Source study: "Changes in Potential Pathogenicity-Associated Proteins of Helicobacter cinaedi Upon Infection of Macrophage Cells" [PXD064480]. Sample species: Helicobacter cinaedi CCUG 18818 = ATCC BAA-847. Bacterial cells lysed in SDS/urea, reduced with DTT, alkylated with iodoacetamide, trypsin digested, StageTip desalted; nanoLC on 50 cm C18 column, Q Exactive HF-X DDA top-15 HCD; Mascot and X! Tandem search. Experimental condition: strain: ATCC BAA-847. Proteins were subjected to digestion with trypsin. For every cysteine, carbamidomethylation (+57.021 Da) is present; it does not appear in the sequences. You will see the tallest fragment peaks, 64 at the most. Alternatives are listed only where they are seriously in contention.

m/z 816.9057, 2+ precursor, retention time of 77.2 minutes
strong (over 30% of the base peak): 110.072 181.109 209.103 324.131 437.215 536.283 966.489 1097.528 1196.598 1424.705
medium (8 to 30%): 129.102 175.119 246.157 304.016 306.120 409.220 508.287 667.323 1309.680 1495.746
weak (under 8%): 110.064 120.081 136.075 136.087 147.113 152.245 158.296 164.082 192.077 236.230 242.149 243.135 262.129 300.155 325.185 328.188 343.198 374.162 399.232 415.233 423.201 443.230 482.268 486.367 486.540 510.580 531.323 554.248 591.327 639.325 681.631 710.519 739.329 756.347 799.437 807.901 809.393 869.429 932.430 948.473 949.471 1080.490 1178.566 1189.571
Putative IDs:
* HADIVMPITTSYER	0.99
Calculated mass: 1631.7977 Da | Explained intensity: 82% | Bonds covered: 9 of 13 | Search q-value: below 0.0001 | Taxon: Helicobacter cinaedi | Measured neutral mass: 1631.797 Da | Residues whose order the peaks leave open: T9-E13
Assignments: y1 = 175.119 | y6 = 756.347 | y7 = 869.429 | y8 = 966.489 | y9 = 1097.528 | y10 = 1196.598 | y11 = 1309.680 | y12 = 1424.705 | y13 = 1495.746 | b2 = 209.103 | b3 = 324.131 | b4 = 437.215 | b5 = 536.283 | b6 = 667.323 | y6-NH3 = 739.329 | y8-H2O = 948.473 | y8-NH3 = 949.471 | b3-H2O = 306.120 | a2 = 181.109 | a4 = 409.220 | a5 = 508.287 | a6 = 639.325 | prec-H2O++ = 807.901 | internal ADI = 300.155 | internal DIV = 328.188 | internal MPIT = 443.230 | imm(H) = 110.072 | imm(Y) = 136.075